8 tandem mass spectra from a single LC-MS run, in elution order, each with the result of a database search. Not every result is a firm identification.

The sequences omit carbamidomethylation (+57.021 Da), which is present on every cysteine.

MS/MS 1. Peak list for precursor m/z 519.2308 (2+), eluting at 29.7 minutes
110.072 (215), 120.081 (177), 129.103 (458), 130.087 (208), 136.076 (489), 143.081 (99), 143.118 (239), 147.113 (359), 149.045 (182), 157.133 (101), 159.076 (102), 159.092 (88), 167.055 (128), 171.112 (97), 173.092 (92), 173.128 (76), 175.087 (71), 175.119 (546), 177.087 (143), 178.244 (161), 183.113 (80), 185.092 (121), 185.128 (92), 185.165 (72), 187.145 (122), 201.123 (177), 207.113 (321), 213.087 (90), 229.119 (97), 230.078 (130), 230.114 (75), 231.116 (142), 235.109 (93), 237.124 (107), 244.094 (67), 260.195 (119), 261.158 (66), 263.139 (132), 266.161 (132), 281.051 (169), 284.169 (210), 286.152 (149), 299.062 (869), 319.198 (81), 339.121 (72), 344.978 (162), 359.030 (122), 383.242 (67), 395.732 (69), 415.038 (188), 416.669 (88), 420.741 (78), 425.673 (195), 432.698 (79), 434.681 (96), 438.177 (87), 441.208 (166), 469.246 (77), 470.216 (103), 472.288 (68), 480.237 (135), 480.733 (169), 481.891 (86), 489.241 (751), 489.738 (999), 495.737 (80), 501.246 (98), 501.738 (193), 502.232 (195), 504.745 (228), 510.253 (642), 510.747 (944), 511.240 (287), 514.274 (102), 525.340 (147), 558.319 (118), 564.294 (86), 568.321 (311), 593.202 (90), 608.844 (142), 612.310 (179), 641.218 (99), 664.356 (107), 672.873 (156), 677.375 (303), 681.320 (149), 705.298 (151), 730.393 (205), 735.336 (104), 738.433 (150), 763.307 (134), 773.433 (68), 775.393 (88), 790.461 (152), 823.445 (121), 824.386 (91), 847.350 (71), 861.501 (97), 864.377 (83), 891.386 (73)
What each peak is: none
Proposed peptides: unidentified

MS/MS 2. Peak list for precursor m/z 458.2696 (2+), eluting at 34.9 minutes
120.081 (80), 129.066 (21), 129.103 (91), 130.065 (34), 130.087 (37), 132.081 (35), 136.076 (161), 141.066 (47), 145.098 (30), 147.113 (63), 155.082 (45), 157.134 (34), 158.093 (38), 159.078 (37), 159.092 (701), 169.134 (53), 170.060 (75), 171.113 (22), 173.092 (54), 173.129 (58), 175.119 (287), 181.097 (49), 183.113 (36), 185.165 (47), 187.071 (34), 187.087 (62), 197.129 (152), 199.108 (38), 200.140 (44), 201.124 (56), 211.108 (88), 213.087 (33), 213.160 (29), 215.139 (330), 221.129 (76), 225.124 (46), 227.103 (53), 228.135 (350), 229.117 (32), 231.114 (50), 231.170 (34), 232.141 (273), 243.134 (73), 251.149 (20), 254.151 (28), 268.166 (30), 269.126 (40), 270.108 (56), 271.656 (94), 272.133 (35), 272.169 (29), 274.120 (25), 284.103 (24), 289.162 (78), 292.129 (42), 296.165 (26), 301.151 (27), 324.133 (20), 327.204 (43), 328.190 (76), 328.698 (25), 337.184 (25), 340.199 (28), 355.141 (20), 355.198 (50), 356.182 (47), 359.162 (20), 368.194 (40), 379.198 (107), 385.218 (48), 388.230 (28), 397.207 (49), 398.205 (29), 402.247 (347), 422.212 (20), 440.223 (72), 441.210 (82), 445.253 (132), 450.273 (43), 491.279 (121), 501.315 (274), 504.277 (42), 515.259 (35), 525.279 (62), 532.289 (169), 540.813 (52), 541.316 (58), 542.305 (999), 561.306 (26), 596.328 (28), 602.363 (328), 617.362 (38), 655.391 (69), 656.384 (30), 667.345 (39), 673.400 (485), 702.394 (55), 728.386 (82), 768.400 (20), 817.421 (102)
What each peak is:
  175.119 y1 +R
  289.162 y2 +N
  402.247 y3 +L
  501.315 y4 +V
  602.363 y5 +T
  673.400 y6 +A
  243.134 b2 +EL
  158.093 y1-NH3
  272.133 y2-NH3
  385.218 y3-NH3
  655.391 y6-H2O
  225.124 b2-H2O
  397.207 b4-H2O
  215.139 a2
  327.204 internal VLN
Proposed peptides: {"ELATVLNR": 0.90}
Probable second peptide in the scan: ADWPGNVR/2 at m/z 457.73, with b2 187.071, y3 388.230, y4 445.253, y5 542.305, y6 728.386

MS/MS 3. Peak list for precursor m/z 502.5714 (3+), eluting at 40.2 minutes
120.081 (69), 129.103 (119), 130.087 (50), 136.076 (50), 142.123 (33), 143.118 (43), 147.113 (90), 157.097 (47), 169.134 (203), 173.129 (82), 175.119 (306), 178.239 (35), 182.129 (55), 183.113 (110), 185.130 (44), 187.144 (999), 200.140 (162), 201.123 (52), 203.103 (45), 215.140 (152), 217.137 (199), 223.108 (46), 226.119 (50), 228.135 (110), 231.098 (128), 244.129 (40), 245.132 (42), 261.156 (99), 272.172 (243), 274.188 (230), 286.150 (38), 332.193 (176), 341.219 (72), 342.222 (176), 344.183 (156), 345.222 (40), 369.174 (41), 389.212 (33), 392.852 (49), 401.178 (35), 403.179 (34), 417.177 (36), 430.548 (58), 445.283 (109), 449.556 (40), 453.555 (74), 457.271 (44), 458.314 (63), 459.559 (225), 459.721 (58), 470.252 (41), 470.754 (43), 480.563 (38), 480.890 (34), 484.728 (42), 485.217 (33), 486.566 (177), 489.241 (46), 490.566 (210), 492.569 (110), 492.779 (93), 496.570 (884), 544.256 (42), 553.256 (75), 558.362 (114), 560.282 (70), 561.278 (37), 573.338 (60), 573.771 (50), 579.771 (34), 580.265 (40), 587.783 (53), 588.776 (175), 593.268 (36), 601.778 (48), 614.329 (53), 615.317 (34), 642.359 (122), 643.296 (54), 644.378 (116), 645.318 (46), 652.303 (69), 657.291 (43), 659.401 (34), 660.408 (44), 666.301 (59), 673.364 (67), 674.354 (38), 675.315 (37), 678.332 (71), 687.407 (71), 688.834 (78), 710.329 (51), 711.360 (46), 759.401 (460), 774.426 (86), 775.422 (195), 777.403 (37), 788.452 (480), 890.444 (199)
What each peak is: none
Proposed peptides: no confident match

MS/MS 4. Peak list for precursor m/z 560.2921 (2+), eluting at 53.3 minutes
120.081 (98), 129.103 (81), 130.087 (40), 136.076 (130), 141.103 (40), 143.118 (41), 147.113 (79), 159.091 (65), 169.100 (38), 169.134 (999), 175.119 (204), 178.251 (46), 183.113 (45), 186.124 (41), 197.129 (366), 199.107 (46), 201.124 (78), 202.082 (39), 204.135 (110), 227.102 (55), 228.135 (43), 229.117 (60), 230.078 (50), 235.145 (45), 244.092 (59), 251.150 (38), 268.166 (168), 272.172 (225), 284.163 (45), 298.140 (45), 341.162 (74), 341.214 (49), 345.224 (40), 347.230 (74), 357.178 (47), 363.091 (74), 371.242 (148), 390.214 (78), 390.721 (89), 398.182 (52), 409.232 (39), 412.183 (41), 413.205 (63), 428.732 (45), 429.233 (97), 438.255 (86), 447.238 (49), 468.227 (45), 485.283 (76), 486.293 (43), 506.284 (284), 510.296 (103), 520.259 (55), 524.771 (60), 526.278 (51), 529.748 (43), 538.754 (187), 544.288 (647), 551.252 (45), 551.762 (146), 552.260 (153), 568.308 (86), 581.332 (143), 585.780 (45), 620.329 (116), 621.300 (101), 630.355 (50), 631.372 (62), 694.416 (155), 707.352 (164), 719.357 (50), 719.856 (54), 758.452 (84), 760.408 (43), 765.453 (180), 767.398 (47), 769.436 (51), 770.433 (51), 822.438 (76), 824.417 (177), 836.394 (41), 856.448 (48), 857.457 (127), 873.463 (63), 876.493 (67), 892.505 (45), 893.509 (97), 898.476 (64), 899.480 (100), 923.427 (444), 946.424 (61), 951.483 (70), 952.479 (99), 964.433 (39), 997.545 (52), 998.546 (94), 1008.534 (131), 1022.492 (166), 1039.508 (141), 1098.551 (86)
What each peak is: none
Proposed peptides: unassigned
Several fragments fit a peptide of similar m/z: AGLPVAMSQGFNPHPR/3 at m/z 560.29, with y1 175.119, y2 272.172, y3 409.232, y4 506.284, y5 620.329, y6 767.398, y7 824.417, y8 952.479, y9 1039.508

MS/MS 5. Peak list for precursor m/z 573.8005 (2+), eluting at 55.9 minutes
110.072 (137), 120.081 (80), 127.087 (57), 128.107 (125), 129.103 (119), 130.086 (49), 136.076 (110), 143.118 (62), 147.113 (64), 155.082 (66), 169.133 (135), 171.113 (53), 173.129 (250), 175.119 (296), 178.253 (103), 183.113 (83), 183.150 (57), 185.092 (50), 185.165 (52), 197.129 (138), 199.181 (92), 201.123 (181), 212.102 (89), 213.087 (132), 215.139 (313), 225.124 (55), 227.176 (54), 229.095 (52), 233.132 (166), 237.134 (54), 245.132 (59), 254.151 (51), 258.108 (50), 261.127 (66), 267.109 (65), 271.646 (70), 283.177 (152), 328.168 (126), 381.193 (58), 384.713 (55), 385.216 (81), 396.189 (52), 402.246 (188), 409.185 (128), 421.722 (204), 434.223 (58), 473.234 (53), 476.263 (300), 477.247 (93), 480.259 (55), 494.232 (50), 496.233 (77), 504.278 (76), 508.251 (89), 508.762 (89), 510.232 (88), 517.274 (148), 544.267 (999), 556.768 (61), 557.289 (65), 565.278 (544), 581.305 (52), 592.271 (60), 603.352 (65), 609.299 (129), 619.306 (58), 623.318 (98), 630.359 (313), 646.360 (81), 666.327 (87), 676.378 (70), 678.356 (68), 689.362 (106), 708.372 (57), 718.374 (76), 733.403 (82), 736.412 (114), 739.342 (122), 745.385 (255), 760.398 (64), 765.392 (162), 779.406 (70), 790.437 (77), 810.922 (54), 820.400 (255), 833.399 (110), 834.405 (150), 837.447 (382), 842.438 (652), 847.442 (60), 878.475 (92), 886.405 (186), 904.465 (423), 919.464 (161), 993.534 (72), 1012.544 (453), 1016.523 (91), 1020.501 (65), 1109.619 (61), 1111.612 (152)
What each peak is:
  175.119 y1 +R
  476.263 y4 +PGF
  676.378 y6 +SL
  733.403 y7 +G
  847.442 y9 +GG
  904.465 y10 +G
  225.124 b2-H2O
  396.189 b5-H2O
  215.139 a2
  120.081 F immonium
Proposed peptides: {"EIGGGGSLPGFR": 0.90}
Probable second peptide in the scan: GPGVTIADVYR/2 at m/z 574.31, with b2 155.082, b3 212.102, y5 623.318, y7 837.447, y9 993.534

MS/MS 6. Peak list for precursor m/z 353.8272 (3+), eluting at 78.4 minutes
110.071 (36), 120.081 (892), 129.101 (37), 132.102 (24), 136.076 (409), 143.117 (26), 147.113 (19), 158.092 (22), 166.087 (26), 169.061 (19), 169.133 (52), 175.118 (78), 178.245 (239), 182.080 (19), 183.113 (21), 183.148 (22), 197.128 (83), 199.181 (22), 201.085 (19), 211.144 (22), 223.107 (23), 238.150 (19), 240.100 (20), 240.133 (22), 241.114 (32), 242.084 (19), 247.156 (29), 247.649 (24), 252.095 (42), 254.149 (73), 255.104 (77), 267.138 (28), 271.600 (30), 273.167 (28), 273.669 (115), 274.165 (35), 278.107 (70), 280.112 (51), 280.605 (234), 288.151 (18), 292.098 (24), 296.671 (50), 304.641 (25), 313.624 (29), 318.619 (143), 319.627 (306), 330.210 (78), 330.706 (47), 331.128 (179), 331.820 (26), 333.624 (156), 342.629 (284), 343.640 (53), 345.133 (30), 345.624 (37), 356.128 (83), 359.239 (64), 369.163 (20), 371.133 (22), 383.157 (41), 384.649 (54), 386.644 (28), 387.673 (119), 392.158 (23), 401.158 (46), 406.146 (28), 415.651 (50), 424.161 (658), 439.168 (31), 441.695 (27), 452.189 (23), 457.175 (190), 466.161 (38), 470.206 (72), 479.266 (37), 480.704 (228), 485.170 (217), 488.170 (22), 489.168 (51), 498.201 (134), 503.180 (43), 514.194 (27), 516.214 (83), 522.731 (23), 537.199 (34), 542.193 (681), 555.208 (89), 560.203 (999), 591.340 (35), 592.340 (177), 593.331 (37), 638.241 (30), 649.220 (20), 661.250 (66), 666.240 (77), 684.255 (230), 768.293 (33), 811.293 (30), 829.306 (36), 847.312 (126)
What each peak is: none
Proposed peptides: no reliable match

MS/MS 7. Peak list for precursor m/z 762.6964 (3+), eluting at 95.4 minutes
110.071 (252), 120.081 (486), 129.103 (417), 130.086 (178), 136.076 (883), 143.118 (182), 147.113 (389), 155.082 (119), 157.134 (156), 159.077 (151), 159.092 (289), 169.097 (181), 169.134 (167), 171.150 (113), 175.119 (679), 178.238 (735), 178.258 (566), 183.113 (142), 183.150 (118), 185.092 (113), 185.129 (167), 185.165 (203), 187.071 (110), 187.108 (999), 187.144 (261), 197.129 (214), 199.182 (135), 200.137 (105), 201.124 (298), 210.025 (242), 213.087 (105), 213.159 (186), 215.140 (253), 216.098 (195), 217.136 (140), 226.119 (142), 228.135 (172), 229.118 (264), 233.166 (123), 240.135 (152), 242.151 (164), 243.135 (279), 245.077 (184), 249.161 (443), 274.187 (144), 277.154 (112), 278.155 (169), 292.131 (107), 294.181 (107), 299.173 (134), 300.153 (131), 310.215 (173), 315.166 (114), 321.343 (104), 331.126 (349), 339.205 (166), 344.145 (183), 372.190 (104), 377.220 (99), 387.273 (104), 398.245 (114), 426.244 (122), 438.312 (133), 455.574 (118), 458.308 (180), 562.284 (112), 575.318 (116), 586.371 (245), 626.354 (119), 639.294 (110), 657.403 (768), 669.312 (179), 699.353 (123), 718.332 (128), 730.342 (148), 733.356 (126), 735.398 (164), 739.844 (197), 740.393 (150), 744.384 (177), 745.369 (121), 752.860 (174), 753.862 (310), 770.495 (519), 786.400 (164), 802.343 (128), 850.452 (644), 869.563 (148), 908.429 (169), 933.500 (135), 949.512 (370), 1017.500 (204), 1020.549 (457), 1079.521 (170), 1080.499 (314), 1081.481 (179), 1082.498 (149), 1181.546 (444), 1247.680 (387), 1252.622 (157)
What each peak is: none
Proposed peptides: unknown

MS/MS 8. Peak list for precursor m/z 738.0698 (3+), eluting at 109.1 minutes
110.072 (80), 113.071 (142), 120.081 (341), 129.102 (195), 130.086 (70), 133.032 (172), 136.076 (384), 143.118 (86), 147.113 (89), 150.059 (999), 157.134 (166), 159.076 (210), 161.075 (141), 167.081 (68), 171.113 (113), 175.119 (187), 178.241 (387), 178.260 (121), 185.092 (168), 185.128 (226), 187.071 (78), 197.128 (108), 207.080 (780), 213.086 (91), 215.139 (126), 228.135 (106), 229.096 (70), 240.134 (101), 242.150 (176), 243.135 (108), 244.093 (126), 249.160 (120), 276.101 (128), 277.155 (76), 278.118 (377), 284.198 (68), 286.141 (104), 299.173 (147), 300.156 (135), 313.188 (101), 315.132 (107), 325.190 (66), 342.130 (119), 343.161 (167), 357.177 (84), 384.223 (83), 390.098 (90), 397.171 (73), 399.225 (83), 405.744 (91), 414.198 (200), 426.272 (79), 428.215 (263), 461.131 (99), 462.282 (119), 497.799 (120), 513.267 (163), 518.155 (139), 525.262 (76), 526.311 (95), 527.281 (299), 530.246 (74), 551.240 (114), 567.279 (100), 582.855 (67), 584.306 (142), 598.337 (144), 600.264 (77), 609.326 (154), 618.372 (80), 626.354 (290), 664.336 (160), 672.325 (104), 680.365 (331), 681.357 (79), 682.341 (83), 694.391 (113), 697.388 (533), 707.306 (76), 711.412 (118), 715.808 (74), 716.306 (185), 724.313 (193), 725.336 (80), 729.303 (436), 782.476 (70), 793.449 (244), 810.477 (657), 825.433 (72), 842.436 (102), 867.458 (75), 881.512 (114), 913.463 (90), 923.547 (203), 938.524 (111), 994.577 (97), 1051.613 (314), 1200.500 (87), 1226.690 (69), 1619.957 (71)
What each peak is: none
Proposed peptides: unassigned

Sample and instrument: The sample derives from Moorella thermoacetica ATCC 39073. Sample conditions: strain: ATCC 39073. Digestion was done with trypsin. Recorded with HCD fragmentation (instrument: Orbitrap Fusion Lumos).